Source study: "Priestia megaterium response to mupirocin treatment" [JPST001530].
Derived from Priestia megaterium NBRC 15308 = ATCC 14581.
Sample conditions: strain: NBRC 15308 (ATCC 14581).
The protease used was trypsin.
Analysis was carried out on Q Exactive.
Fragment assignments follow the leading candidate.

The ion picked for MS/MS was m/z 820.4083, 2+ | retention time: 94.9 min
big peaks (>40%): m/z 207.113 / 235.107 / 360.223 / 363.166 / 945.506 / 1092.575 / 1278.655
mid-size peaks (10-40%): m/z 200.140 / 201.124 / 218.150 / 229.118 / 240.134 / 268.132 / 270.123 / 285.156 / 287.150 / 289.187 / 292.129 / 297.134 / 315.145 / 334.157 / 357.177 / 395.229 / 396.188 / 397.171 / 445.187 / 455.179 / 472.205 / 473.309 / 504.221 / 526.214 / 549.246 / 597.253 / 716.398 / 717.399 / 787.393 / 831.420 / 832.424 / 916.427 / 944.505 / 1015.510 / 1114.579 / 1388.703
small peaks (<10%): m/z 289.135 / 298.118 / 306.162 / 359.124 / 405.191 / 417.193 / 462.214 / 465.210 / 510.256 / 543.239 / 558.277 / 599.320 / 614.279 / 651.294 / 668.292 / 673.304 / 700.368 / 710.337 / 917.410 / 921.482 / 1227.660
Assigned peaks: 200.140 y2-H2O | 201.124 y2-NH3 | 207.113 a2 | 218.150 y2 | 235.107 b2 | 289.187 y3 | 357.177 internal NEL | 360.223 y4 | 363.166 b3 | 462.214 internal QWF | 472.205 internal LDNE | 473.309 y5 | 549.246 b4 | 716.398 y7 | 831.420 y8 | 944.505 y9
Call: AYQWFLDNELAAAK
ID confidence: firm, 99%
Modified residues: none
Formula: C77H110N18O22
Precursor error: -1.3 ppm
Explained intensity: 38%
Bond coverage: 10 of 13
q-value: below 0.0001
From protein: GDP-L-fucose synthase (fcl, A0A0B6AIT9)
Residues: 300-313
Precursor neutral mass: 1638.802 Da
Residues the ladder does not order: A1-Y2, N8-E9, A13-K14